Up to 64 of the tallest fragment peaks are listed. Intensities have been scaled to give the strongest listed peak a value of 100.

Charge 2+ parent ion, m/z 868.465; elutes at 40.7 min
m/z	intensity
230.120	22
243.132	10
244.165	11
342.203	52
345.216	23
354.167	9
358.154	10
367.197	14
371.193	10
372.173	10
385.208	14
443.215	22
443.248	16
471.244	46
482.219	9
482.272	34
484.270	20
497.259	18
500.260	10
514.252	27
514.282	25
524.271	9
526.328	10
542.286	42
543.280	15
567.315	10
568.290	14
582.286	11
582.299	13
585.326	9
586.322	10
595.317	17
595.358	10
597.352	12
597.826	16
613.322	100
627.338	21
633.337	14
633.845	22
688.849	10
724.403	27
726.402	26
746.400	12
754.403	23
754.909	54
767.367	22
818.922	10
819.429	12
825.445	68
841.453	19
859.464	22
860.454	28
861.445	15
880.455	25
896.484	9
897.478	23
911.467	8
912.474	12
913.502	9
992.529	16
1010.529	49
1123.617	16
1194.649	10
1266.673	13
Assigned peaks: 613.322 [b6]; 825.445 [y7]; 342.203 [b3]; 1010.529 [y9]; 471.244 [b4]; 542.286 [b5]; 482.272 [y4]; 724.403 [y6]; 726.402 [b7]; 345.216 [y3]; 754.403 [y14^2]; 443.215 [int ELEA]; 859.464 [precursor-18^2]; 497.259 [y9-17^2]; 595.317 [b6-18]; 597.826 [y11^2]; 992.529 [y9-18]; 443.248 [a4]; 1123.617 [y10]; 633.337 [y12^2]; 385.208 [int LEAA]; 819.429 [y15^2 M+1]; 244.165 [y2]; 688.849 [y13-18^2]; 1194.649 [y11]; 818.922 [y15^2]; 243.132 [int EL]; 595.358 [y5]; 524.271 [b5-18]; 585.326 [a6]; 896.484 [y8]; 911.467 [b9]
Best hit: VELEAAINATEIHTPK
Conf.: firm, 99%
Other candidates: none
Theoretical neutral mass: 1734.9152 Da | From protein: Malonyl CoA-acyl carrier protein transacylase (fabD, A0A5C6KSH2) | Position in protein: 207-222 | Protein's organism: Phocaeicola dorei | Precursor neutral mass: 1734.915 Da

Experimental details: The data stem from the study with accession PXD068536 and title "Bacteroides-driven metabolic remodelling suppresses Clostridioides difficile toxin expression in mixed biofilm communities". Source species: Phocaeicola dorei CL02T00C15. Proteins were digested with trypsin. What were the spectra measured on? timsTOF Pro.